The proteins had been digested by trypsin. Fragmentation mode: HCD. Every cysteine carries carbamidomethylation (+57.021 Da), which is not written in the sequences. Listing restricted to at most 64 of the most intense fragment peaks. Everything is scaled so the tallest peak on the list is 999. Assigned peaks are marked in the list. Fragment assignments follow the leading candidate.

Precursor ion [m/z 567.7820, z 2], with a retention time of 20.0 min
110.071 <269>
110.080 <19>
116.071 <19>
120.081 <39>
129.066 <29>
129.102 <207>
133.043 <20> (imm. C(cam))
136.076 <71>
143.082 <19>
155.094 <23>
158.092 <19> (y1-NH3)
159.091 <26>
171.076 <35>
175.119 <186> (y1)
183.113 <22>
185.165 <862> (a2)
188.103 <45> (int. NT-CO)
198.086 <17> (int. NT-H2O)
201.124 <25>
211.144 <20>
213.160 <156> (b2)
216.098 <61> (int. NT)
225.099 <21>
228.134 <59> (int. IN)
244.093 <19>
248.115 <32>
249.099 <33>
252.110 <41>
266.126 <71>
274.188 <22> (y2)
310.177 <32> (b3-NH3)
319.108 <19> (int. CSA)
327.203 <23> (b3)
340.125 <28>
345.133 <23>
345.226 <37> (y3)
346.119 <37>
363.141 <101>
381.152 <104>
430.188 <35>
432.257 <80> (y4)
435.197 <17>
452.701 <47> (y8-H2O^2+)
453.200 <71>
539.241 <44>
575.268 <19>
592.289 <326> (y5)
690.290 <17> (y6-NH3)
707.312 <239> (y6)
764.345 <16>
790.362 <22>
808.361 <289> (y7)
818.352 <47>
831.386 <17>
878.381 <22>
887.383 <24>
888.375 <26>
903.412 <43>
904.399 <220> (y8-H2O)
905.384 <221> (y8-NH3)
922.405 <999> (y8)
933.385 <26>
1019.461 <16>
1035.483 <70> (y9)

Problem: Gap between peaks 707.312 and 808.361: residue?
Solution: The residue mass of threonine (T) is 101.048, which matches the gap of 101.049.

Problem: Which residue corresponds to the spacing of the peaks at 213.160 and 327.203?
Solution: The gap equals 114.043 and corresponds to asparagine (N), which has a residue mass of 114.043.

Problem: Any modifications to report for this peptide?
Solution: Yes, it is modified: deamidation on N5.

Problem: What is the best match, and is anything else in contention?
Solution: VINTN[Deamidated]CSAVR [99%]